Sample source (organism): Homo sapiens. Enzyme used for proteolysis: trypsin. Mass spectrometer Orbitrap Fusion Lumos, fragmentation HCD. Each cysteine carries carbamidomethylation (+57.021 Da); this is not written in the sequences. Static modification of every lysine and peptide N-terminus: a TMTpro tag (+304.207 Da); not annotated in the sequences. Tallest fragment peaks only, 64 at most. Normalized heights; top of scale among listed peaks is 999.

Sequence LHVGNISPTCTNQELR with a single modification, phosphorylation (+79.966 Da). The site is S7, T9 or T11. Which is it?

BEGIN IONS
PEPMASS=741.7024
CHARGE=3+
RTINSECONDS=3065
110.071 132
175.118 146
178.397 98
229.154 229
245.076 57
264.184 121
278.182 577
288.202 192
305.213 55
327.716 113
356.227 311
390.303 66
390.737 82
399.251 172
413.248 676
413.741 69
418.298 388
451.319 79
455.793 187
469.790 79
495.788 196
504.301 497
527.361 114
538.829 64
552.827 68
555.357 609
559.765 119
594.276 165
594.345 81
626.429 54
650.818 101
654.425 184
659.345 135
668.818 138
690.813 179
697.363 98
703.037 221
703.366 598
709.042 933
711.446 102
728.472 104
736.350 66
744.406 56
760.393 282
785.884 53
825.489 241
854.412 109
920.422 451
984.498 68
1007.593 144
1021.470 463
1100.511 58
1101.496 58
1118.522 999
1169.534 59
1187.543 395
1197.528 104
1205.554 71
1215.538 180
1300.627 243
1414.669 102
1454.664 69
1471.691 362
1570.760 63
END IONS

It sits on S7: LHVGNIS(+79.97)PTCTNQELR. Ion evidence (y9++ at 559.765, y8 at 1021.470 and y9 at 1118.522) fits S7, not T9. For y7 at 920.422, y8 at 1021.470 and y9 at 1118.522, S7 gives a match and placement on T11 gives none.

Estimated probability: 0.99
Fragment matches: 1118.522 [y9], 709.042 [prec-H3PO4+++], 413.248 [b5++], 555.357 [b2], 278.182 [b2++], 504.301 [b7-H3PO4++], 1021.470 [y8], 920.422 [y7], 1187.543 [y10-H3PO4], 418.298 [b1], 1471.691 [y13-H3PO4], 356.227 [b4++], 760.393 [y6], 1300.627 [y11-H3PO4], 825.489 [b5], 288.202 [y2], 654.425 [b3], 594.276 [y10-H3PO4++], 175.118 [y1], 1007.593 [b7-H3PO4], 659.345 [y5], 110.071 [H immonium], 559.765 [y9++], 527.361 [a2], 327.716 [b3++], 854.412 [y15-H3PO4++], 1414.669 [y12-H3PO4], 711.446 [b4], 650.818 [y11-H3PO4++], 469.790 [b6++], 552.827 [b8-H3PO4++], 736.350 [y13-H3PO4++], 390.303 [a1], 1570.760 [y14-H3PO4], 1101.496 [y9-NH3], 1100.511 [y9-H2O], 305.213 [whole tag], 626.429 [a3], 785.884 [y14-H3PO4++]